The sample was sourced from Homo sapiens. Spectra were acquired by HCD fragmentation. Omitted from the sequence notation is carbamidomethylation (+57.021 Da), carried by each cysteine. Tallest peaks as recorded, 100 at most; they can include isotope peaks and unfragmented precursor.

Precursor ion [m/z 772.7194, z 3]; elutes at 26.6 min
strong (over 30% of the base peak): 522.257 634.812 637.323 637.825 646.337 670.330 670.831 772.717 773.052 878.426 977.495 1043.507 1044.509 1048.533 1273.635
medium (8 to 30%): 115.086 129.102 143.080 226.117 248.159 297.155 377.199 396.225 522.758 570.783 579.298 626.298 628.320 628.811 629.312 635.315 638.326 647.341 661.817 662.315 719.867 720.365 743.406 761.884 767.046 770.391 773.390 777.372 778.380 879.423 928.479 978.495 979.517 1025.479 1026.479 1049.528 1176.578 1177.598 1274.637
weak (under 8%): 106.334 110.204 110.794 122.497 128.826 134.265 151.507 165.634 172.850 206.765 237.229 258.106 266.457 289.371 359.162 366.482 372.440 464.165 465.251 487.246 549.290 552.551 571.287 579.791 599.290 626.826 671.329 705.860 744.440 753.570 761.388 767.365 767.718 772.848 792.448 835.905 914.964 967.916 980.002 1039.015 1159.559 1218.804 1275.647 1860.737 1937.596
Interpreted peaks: 248.159 y2 +TK | 377.199 y3 +E | 549.290 y5 +AT | 646.337 y6 +P | 777.372 y7 +M | 878.426 y8 +T | 977.495 y9 +V | 1048.533 y10 +A | 1176.578 y11 +Q | 1273.635 y12 +P | 637.323 y12²⁺ | 979.517 y18²⁺ | 143.080 b2 +AA | 258.106 b3 +D | 359.162 b4 +T | 487.246 b5 +K | 743.406 b7 +KQ | 928.479 b9 +NA | 1043.507 b10 +D | 522.257 b10²⁺ | 570.783 b11²⁺ +P | 634.812 b12²⁺ +Q | 670.330 b13²⁺ +A | 719.867 b14²⁺ +V | 770.391 b15²⁺ +T | 835.905 b16²⁺ +M | 129.102 y1-H2O | 628.320 y6-H2O | 1159.559 y11-NH3 | 579.791 y11-H2O²⁺ | 628.811 y12-NH3²⁺ | 1025.479 b10-H2O | 1026.479 b10-NH3 | 626.298 b12-NH3²⁺ | 661.817 b13-NH3²⁺ | 761.388 b15-H2O²⁺ | 761.884 b15-NH3²⁺ | 115.086 a2 | 767.046 precursor-NH3³⁺ | 772.717 precursor³⁺ | 226.117 internal-PQ | 297.155 internal-PQA | 396.225 internal-PQAV | 522.758 b10²⁺ isotope | 571.287 b11²⁺ isotope | 629.312 y12-NH3²⁺ isotope | 635.315 b12²⁺ isotope | 637.825 y12²⁺ isotope | 638.326 y12²⁺ 2nd isotope | 647.341 y6 isotope | 662.315 b13-NH3²⁺ isotope | 670.831 b13²⁺ isotope | 671.329 b13²⁺ 2nd isotope | 720.365 b14²⁺ isotope | 773.052 precursor³⁺ isotope | 773.390 precursor³⁺ 2nd isotope | 778.380 y7 isotope | 879.423 y8 isotope | 978.495 y9 isotope | 1044.509 b10 isotope | 1049.528 y10 isotope | 1274.637 y12 isotope | 1275.647 y12 2nd isotope
Possible identities:
* AADTKKQNADPQAVTMPATETK: 0.99
Mods: none | Error: -2.7 ppm | Species: Homo sapiens | Residues whose order the peaks leave open: K6-Q7, N8-A9, A18-T19, T21-K22